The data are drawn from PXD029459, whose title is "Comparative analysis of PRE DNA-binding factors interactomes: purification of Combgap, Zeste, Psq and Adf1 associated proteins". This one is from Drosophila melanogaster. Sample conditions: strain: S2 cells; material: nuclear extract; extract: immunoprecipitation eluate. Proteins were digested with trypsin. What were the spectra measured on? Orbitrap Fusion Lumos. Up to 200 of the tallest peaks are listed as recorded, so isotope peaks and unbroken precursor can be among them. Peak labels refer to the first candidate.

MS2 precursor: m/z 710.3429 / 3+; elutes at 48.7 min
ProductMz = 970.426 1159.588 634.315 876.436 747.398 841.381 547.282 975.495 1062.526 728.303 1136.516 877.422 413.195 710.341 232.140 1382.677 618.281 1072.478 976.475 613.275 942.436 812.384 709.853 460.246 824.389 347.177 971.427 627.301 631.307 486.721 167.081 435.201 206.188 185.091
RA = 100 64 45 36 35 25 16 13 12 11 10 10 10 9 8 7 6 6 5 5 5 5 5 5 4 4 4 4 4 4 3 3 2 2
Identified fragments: internal PS-H2O = 167.081, internal PS = 185.091, y2 = 232.140, b3 = 413.195, y4 = 460.246, y5 = 547.282, b5 = 613.275, b11-H2O^2 = 618.281, b11^2 = 627.301, y6 = 634.315, p^3 = 710.341, b6 = 728.303, y7 = 747.398, b7 = 841.381, y8 = 876.436, a8 = 942.436, b8 = 970.426, b8 iso1 = 971.427, y9 = 975.495, y10 = 1062.526, b10-H2O = 1136.516, y11 = 1159.588
Leading candidate: FQHEADLEPSVELSSLDGR
Conf.: very high
Modifications: none | Theoretical neutral mass: 2128.0073 Da | Precursor mass error: -0.2 ppm | Cleavages seen: 13 of 18 | Measured neutral mass: 2128.007 Da | Stretches of unproven order: F1-H3, E4-A5, L16-D17, G18-R19